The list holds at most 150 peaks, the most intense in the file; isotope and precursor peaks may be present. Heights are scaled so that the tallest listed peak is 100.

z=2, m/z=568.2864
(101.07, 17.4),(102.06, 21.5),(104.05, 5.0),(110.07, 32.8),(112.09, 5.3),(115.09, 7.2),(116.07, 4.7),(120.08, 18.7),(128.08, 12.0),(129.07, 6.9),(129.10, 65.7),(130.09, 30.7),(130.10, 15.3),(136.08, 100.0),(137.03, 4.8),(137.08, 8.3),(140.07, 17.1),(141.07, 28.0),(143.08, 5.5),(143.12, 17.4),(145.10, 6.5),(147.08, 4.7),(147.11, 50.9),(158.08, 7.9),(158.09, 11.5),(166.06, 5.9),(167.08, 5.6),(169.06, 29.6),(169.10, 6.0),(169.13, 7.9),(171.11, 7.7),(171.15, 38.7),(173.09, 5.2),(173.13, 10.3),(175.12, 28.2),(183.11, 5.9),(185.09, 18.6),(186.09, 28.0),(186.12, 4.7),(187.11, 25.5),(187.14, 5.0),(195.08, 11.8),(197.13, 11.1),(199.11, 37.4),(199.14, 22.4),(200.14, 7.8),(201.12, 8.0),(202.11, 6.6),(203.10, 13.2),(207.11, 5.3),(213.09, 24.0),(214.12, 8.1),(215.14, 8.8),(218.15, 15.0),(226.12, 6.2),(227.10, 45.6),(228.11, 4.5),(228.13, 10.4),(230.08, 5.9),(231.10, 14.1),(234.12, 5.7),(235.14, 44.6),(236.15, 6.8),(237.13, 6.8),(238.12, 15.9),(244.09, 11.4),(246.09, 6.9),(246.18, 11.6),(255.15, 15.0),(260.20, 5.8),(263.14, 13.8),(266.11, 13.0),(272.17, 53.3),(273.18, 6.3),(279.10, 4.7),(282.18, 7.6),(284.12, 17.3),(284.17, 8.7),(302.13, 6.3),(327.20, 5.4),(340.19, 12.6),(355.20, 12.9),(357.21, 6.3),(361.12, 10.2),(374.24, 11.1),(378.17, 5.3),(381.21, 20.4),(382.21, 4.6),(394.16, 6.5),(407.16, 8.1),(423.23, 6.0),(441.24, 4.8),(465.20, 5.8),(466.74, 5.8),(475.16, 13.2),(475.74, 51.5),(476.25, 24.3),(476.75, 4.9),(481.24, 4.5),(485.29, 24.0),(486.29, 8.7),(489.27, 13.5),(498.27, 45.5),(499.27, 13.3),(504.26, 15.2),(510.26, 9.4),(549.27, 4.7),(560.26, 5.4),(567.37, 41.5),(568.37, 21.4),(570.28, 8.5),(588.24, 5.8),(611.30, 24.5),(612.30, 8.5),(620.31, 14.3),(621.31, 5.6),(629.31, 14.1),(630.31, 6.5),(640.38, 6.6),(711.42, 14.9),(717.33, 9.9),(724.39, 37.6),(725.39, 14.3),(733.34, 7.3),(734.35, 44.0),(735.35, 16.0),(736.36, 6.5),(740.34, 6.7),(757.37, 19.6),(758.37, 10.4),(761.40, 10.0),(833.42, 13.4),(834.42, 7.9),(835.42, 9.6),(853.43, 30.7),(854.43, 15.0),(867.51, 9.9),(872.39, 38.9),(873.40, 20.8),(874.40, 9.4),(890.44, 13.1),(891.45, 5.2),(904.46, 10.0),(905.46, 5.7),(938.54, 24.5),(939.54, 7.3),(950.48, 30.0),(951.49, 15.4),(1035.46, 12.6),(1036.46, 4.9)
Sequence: ANPELTEYAK [very high, 99%]
Mods: none | Theoretical neutral mass: 1134.5557 Da | Precursor mass error: +2.2 ppm | Measured neutral mass: 1134.558 Da
Ion assignments: 147.11: y1, 218.15: y2, 381.21: y3, 510.26: y4, 611.30: y5, 724.39: y6, 853.43: y7, 950.48: y8, 475.74: y8++, 186.09: b2, 129.10: y1-H2O, 130.09: y1-NH3, 200.14: y2-H2O, 201.12: y2-NH3, 835.42: y7-H2O, 466.74: y8-H2O++, 169.06: b2-NH3, 266.11: b3-NH3, 158.09: a2, 255.15: a3, 340.19: PEL internal, 394.16: TEY internal, 441.24: PELT internal, 465.20: TEYA internal, 570.28: PELTE internal, 733.34: PELTEY internal, 102.06: imm E, 136.08: imm Y, 137.08: imm Y iso1, 476.25: y8++ iso1, 476.75: y8++ iso2, 612.30: y5 iso1, 725.39: y6 iso1, 854.43: y7 iso1, 951.49: y8 iso1

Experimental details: organism=Drosophila melanogaster. Protein cleavage by trypsin. Fragmentation was carried out by HCD, with Q Exactive as the instrument.